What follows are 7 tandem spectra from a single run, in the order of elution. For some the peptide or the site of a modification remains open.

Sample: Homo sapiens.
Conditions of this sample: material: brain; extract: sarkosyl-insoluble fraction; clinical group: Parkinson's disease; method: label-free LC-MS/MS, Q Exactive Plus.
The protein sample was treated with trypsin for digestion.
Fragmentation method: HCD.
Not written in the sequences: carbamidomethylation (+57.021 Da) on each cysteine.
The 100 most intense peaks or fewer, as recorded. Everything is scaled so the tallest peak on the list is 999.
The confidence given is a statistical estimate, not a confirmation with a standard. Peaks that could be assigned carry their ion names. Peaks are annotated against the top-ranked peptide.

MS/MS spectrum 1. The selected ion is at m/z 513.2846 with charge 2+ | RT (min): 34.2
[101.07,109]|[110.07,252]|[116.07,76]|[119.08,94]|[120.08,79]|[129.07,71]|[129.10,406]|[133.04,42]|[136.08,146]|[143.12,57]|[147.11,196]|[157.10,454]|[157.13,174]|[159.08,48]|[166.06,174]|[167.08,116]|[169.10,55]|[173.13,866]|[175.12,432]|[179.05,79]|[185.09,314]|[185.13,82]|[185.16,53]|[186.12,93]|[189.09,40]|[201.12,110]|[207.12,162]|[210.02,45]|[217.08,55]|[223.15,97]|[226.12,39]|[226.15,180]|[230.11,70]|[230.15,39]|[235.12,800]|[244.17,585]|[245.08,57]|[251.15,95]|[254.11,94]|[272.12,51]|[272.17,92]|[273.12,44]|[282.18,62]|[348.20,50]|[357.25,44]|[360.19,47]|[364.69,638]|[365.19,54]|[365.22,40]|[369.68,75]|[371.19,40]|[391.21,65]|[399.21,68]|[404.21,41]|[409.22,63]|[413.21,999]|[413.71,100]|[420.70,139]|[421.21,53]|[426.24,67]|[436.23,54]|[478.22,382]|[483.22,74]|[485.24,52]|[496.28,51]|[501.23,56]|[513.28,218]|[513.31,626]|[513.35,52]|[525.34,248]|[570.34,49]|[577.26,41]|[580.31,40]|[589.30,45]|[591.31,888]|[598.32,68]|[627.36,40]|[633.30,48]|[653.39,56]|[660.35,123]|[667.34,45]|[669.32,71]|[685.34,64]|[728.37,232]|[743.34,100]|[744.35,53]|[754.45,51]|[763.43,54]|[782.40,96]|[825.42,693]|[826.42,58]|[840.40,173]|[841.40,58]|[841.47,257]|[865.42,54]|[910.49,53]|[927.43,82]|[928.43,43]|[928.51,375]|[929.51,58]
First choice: no confident match
Precursor neutral mass: 1024.555 Da

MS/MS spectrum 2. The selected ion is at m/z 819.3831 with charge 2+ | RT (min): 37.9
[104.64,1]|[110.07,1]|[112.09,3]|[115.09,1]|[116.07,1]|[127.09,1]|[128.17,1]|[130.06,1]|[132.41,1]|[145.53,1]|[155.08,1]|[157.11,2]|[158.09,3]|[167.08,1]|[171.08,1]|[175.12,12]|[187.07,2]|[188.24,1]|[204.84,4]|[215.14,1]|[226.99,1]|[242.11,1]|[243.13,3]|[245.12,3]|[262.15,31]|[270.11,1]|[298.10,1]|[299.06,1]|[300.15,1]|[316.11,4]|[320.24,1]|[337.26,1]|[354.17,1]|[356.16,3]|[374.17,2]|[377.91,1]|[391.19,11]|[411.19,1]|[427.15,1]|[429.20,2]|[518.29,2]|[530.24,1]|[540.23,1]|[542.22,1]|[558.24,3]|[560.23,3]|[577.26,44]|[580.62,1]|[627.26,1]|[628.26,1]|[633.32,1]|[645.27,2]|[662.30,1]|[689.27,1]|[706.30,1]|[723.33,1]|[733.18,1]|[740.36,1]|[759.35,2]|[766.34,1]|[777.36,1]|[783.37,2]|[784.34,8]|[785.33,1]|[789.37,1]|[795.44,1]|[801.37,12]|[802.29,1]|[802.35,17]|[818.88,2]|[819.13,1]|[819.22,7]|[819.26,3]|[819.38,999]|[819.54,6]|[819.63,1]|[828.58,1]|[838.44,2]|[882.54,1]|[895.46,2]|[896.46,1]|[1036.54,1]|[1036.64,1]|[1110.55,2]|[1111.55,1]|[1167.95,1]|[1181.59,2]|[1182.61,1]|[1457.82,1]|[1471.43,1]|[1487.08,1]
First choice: unassigned
Precursor neutral mass: 1636.752 Da

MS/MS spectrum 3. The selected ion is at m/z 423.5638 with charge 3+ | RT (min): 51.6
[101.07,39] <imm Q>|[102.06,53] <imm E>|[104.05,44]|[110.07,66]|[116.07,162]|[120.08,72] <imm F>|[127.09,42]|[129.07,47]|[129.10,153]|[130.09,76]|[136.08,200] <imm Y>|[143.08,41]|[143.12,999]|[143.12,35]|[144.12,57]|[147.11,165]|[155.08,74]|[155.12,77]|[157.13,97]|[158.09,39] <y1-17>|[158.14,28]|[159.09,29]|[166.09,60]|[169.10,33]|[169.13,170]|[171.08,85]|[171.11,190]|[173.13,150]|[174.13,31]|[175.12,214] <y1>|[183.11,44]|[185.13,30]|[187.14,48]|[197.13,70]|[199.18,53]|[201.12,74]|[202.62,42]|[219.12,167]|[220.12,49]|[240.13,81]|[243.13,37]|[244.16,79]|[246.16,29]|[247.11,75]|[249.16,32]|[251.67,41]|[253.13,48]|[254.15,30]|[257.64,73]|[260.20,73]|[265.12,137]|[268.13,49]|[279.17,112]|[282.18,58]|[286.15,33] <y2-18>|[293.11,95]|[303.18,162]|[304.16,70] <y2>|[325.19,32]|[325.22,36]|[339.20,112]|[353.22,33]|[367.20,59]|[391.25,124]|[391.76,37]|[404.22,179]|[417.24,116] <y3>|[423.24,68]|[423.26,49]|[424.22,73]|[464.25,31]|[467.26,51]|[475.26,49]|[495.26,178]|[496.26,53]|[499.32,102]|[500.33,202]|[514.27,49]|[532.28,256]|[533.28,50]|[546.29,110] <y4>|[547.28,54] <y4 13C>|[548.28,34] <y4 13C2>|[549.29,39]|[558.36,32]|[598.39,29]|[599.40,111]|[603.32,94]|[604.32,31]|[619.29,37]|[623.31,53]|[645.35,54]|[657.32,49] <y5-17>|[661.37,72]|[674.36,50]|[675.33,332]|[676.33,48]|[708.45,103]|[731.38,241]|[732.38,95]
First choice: KYFRQELER (fairly high, 90%)
Molecular formula: C57H89N17O16
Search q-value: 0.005
Precursor neutral mass: 1267.670 Da

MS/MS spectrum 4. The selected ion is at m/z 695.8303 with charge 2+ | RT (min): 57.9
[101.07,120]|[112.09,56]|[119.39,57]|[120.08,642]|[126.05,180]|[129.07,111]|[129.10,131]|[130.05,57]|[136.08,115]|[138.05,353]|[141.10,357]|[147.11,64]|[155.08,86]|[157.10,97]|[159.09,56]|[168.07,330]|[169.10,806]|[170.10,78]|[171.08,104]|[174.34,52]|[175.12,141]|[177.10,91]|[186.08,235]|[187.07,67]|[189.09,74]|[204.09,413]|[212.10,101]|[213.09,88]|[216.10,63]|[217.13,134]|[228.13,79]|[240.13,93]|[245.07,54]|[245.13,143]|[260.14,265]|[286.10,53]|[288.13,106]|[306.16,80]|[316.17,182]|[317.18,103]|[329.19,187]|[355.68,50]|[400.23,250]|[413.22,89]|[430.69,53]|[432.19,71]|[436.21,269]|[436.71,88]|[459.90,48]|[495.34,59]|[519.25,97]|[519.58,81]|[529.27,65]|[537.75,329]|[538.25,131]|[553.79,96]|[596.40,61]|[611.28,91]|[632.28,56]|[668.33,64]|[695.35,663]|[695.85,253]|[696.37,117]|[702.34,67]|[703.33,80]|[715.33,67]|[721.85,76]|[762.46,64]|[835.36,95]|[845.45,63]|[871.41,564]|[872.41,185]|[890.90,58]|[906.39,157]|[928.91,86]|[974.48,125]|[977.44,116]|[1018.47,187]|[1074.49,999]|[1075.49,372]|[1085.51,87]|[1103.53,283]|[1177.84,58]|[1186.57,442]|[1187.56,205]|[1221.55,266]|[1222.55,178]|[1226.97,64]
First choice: no confident match
Precursor neutral mass: 1389.646 Da

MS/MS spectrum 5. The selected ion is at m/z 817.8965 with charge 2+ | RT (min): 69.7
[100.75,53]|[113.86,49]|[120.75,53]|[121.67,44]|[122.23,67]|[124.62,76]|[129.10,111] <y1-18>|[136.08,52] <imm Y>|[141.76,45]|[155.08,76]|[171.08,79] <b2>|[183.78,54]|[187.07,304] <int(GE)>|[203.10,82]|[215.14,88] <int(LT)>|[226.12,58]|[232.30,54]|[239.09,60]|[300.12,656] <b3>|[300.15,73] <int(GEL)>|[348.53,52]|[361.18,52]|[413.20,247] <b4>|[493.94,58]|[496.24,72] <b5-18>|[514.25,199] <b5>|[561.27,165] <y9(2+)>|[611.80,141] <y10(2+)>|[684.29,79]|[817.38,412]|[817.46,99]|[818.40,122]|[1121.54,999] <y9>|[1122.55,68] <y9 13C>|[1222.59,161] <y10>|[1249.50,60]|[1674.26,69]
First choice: [Acetyl]-AGELTPEEEAQYKK (medium, 80%); or anything else (very low, 20%)
Precursor neutral mass: 1633.778 Da

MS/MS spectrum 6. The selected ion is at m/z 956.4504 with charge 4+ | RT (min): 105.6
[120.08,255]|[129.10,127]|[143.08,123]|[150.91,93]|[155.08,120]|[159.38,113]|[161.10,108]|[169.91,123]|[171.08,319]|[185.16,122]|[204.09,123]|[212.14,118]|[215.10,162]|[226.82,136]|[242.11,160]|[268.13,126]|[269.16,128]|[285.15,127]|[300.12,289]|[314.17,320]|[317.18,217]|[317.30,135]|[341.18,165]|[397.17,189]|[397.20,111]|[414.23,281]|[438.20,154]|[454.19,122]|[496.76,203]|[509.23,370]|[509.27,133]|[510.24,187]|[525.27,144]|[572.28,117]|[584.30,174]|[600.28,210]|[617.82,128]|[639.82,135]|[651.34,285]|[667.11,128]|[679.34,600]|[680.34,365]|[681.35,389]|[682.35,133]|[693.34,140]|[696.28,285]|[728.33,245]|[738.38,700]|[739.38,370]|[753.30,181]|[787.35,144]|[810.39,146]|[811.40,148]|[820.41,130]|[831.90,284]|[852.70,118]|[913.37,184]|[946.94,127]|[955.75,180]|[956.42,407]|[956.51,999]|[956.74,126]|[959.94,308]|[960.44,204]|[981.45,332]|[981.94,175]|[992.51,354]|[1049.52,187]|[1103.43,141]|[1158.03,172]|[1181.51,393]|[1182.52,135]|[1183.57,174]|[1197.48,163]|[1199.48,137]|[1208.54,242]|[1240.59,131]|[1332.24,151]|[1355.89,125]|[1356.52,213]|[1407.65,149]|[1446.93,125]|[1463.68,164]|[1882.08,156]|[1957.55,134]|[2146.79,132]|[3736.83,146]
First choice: unassigned
Precursor neutral mass: 3821.772 Da

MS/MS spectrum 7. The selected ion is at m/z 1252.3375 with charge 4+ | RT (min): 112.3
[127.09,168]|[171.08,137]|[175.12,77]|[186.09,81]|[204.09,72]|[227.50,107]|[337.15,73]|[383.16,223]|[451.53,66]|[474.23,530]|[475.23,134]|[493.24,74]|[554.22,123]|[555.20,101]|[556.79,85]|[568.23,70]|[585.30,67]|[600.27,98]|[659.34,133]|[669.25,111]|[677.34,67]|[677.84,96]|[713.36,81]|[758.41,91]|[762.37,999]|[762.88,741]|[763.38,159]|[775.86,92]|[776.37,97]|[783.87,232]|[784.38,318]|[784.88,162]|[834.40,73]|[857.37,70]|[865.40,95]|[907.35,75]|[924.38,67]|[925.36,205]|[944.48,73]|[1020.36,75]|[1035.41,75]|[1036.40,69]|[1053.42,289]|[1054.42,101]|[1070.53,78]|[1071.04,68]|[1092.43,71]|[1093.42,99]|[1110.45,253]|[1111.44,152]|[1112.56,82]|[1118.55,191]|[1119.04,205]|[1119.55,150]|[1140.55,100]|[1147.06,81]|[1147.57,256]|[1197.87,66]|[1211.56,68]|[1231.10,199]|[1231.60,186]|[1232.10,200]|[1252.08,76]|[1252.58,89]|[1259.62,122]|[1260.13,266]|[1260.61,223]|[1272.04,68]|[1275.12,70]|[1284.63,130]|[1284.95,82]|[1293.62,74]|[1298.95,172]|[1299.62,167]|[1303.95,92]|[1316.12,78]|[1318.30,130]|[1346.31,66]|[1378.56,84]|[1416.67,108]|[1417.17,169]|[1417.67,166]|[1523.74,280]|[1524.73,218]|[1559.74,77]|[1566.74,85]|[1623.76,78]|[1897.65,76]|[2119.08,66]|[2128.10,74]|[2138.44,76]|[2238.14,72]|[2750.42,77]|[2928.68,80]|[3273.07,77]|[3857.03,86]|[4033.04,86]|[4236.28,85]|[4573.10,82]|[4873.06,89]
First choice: no confident match
Precursor neutral mass: 5005.321 Da